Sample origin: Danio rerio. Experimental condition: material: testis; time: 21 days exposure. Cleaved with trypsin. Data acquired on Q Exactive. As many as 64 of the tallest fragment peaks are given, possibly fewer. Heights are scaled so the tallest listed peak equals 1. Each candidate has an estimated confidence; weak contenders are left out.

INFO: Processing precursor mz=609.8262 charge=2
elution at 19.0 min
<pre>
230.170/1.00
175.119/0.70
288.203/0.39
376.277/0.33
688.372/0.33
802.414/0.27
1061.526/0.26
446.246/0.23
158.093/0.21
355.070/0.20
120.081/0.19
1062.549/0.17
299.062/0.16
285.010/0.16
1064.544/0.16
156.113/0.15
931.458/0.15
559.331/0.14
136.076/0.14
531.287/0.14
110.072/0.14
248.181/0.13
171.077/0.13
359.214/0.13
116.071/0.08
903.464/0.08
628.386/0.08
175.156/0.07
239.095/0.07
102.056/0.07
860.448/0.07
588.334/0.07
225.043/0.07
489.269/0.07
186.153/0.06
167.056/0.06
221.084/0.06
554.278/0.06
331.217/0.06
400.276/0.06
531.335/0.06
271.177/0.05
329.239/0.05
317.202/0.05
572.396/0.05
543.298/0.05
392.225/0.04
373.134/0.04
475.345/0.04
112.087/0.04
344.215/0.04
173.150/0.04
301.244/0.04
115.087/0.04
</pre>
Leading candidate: (+229.16)-ESIENEIR
Confidence in the match: very strong
Precursor mass error: -6.3 ppm | Share of listed intensity explained: 54% | Bond coverage: 7 of 7 | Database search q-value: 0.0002 | Protein match: Transitional endoplasmic reticulum ATPase (vcp, Q7ZU99) | Position in protein: 701-708 | Taxon: Danio rerio | Observed mass: 1217.638 Da | Order not fixed by the main ion series: none
Assignments:
102.06,E immonium
112.09,R-NH3 immonium
158.09,y1-NH3
175.12,y1
230.17,intact tag
271.18,y2-NH3
288.20,y2
331.22,a1
359.21,b1
373.13,int ENE
446.25,b2
531.29,y4
531.34,a3
559.33,b3
688.37,b4
802.41,b5
860.45,y7
903.46,a6
931.46,b6